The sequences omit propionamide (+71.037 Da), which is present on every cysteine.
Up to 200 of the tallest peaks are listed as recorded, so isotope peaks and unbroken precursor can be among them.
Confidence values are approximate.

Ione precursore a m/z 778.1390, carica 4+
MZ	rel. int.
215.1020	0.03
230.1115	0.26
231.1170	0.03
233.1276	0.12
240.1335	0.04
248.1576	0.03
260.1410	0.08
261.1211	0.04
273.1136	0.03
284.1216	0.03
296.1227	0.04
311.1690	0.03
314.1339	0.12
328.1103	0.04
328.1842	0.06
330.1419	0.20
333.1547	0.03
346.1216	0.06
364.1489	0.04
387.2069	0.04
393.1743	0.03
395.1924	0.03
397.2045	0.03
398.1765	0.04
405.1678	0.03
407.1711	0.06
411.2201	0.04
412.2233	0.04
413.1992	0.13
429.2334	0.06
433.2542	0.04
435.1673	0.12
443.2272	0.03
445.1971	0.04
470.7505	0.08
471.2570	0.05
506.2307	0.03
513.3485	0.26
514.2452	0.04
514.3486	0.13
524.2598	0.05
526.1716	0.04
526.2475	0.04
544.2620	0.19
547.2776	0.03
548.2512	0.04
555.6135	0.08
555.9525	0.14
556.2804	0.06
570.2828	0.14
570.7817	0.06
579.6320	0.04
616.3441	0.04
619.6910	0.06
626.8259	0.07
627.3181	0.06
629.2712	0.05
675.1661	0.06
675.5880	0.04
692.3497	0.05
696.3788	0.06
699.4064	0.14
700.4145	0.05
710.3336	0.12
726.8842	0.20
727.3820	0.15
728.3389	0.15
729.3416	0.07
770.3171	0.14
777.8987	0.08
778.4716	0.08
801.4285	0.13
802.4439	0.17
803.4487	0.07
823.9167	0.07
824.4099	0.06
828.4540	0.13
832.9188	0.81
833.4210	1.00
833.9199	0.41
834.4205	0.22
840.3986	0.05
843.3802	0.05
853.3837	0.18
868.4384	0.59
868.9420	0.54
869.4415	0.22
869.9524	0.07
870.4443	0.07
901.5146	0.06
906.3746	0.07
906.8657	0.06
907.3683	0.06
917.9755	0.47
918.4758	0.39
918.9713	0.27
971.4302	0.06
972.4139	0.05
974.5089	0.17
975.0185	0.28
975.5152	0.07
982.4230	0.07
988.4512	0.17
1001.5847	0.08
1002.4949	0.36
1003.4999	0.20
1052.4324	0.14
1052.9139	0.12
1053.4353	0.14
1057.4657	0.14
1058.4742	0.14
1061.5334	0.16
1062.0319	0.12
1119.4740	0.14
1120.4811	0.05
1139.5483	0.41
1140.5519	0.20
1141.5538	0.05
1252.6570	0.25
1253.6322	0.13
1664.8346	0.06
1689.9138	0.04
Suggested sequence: VVETDPSPYCIVAPDTVIHCEGEPIKR
Confidence: near certain
Molecular formula: C136H217N35O44S2
Calculated monoisotopic mass: 3108.5260 Da
Share of listed intensity explained: 70%
Bonds covered: 16 of 26
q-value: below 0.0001
Protein: Transitional endoplasmic reticulum ATPase (VCP, P55072)
Organism: Homo sapiens
Precursor neutral mass: 3108.527 Da
Order not fixed by the main ion series: V1-E3, P6-S7, P8-Y9, P14-D15, T16-V17, G22-E23, P24-R27
Assigned peaks: y4 513.3485, y6 699.4064, y7 828.4540, y8 1002.4949, y9 1139.5483, y9^2 570.2828, y10 1252.6570, y10^2 626.8259, y12^2 726.8842, y14 1664.8346, y14^2 832.9188, y14^3 555.6135, y15^2 868.4384, y16^2 917.9755, y17^2 974.5089, y18^2 1061.5334, b3 328.1842, b4 429.2334, b5 544.2620, b7 728.3389, b9 988.4512, y14-H2O^2 823.9167, b4-H2O 411.2201, b5-H2O 526.2475, b7-H2O 710.3336, int PY-CO 233.1276, int PY 261.1211, int APD 284.1216, int TDP-H2O 296.1227, int TDP 314.1339, int ETD-H2O 328.1103, int ETD 346.1216, int CIV 387.2069, int GEPI 397.2045, int PDTV 413.1992, int PYC 435.1673, int VIHC 524.2598, int PYCI 548.2512, y4 13C 514.3486, y14^3 13C 555.9525, y9^2 13C 570.7817, y6 13C 700.4145, y12^2 13C 727.3820, b7 13C 729.3416, y14^2 13C 833.4210, y14^2 13C2 833.9199, y14^2 13C3 834.4205, y15^2 13C 868.9420, y15^2 13C2 869.4415, y16^2 13C 918.4758, y16^2 13C2 918.9713, y17^2 13C 975.0185, y17^2 13C2 975.5152, y8 13C 1003.4999, y18^2 13C 1062.0319, y9 13C 1140.5519, y9 13C2 1141.5538

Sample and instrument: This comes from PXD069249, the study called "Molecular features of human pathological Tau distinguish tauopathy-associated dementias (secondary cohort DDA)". Sample: Homo sapiens. Brain homogenised, sarkosyl-insoluble fraction isolated, FASP digestion with trypsin, C18 desalting; nanoLC (120 min gradient, C18) on Q Exactive, label-free DDA with HCD. Experimental condition: material: brain tissue, Brodmann area 39; extract: sarkosyl-insoluble fraction; clinical group: progressive supranuclear palsy. Peptides were generated by digestion with trypsin. The peptide ions were fragmented by HCD; the mass spectrometer was Q Exactive HF.